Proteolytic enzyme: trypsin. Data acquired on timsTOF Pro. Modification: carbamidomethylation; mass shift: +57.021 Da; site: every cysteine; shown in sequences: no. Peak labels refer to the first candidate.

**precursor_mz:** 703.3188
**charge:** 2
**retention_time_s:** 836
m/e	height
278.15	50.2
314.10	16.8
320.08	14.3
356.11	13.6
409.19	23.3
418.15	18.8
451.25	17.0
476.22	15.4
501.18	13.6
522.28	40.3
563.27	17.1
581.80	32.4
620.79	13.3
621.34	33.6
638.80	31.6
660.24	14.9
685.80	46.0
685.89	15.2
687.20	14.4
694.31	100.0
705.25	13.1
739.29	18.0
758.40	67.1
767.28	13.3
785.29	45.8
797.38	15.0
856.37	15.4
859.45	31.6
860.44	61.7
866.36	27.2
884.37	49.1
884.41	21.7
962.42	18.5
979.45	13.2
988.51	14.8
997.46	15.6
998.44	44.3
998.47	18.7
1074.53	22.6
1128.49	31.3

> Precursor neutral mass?
Neutral mass = 2 × (m/z − 1.00728) = 1404.623 Da.

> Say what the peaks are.
694.31 → p-H2O++
758.40 → y6
278.15 → y2
884.37 → b8
785.29 → b7
522.28 → y4
621.34 → y5
638.80 → y11++
859.45 → y7
1128.49 → b10
866.36 → b8-H2O
409.19 → y3
1074.53 → y9
998.47 → b9 13C
314.10 → b3-H2O
997.46 → b9
856.37 → a8
767.28 → b7-H2O
979.45 → b9-H2O

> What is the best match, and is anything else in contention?
EDSSQTHVLMMK
Certainty: secure
Other possibilities: -

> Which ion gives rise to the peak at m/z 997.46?
The ion b9 accounts for m/z 997.46: the first 9 residues (EDSSQTHVL), charge 1+.

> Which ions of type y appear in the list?
y2, y3, y4, y5, y6, y7, y9 and y11.

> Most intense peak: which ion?
m/z 694.31 is labelled p-H2O++, which refers to the whole peptide after loss of water.

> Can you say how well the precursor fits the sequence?
The m/z calculates to 703.3261, so the error is -10.4 ppm.